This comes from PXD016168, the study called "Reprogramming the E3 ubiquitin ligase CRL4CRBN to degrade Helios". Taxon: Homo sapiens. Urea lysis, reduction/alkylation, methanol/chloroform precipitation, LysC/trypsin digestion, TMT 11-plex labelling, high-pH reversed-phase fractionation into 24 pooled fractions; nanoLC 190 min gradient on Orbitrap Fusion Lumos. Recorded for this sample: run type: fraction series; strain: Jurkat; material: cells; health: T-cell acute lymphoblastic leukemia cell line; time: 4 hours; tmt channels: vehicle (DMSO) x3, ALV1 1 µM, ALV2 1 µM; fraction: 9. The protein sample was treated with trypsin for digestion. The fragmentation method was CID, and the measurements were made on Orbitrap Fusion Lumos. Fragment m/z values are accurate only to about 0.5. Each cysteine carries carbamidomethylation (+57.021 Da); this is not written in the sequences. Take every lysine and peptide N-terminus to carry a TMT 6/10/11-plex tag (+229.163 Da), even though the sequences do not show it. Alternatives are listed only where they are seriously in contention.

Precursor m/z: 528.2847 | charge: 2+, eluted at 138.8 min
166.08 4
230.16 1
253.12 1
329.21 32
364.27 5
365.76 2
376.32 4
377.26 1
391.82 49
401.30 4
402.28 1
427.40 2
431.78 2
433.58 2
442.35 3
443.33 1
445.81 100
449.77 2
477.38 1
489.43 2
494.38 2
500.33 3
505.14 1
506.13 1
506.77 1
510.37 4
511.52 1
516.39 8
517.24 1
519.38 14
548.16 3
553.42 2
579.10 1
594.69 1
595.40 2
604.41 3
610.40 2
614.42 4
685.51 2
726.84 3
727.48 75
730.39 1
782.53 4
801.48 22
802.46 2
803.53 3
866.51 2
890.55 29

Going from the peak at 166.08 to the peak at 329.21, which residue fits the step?
The peaks are 163.13 apart, matching tyrosine (Y) with residue mass 163.06.

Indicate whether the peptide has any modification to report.
No, there is none to report.

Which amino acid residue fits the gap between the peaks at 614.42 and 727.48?
The difference is 113.06, which corresponds to leucine or isoleucine (L/I), residue mass 113.08.

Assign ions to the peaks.
166.08: y1 +F
329.21: y2 +Y
442.35: y3 +L
610.40: y5 +PA
614.42: b4
727.48: b5 +L
890.55: b6 +Y
519.38: prec-H2O²⁺

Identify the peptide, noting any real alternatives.
SEPALYF 0.85; else anything else 0.15